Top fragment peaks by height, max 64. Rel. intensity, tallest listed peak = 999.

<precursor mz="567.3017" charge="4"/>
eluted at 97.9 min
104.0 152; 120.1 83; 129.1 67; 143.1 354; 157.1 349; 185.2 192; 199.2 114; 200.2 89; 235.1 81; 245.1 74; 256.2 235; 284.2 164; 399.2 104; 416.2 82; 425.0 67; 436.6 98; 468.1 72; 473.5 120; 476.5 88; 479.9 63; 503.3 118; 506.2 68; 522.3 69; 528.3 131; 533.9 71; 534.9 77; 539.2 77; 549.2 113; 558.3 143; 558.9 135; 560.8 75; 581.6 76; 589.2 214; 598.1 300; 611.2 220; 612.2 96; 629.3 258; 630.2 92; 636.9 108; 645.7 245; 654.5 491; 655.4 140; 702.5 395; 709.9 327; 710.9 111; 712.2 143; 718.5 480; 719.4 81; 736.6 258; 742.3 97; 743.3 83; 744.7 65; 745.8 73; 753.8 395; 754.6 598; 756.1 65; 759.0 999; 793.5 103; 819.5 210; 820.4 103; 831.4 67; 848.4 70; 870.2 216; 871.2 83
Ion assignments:
* 654.5 = y11++
* 718.5 = y12++
* 753.8 = y13++
* 143.1 = a1
* 598.1 = y10++
* 629.3 = b5
* 256.2 = a2
* 611.2 = b5-H2O
* 870.2 = y15++
* 819.5 = y14++
* 284.2 = b2
* 104.0 = M immonium
* 528.3 = b4
* 503.3 = y13+++
* 399.2 = b3
* 742.3 = b6-H2O
* 612.2 = b5-H2O M+1
* 630.2 = b5 M+1
* 476.5 = y8++
* 468.1 = y4
* 533.9 = y9++
* 129.1 = y1-H2O
* 831.4 = b7
Best hit: (cam)-IIDETMAQLQDLKNQHLAK, probability 60%
Neutral mass: 2265.178 Da

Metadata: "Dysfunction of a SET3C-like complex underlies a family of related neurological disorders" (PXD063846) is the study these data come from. Sample organism: Mus musculus. Conditions of this sample: material: cells; treatment: bait: wild-type EGFP-ANKRD11. Proteolysis was carried out with trypsin. Fragmentation = HCD. MS2 resolution: low (0.5 m/z tolerance).